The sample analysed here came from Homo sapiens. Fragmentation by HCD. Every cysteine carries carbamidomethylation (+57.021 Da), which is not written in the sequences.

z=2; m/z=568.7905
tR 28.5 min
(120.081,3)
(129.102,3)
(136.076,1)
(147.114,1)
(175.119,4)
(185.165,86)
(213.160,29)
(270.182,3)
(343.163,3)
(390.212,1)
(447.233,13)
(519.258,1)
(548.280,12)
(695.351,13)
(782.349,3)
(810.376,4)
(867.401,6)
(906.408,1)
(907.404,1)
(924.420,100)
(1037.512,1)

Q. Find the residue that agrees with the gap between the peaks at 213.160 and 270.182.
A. The two peaks differ by 57.022; this matches glycine (G), residue mass 57.021.

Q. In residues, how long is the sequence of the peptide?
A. Residues: 11.

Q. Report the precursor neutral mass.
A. Evaluating 2 × (m/z − 1.00728) gives 1135.566 Da.

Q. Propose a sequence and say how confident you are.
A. VIGGN(deam)FTGSQR
ID confidence: secure, 99%
Runners-up: nothing close

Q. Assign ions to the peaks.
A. 175.119: y1, 390.212: y3, 447.233: y4, 548.280: y5, 695.351: y6, 810.376: y7, 867.401: y8, 924.420: y9, 1037.512: y10, 519.258: y10++, 213.160: b2, 270.182: b3, 906.408: y9-H2O, 185.165: a2, 343.163: int IGGN(deam), 120.081: immonium F, 907.404: y9-H2O 13C

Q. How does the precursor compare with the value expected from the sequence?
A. theoretical_mz=568.7884; error=+3.7 ppm.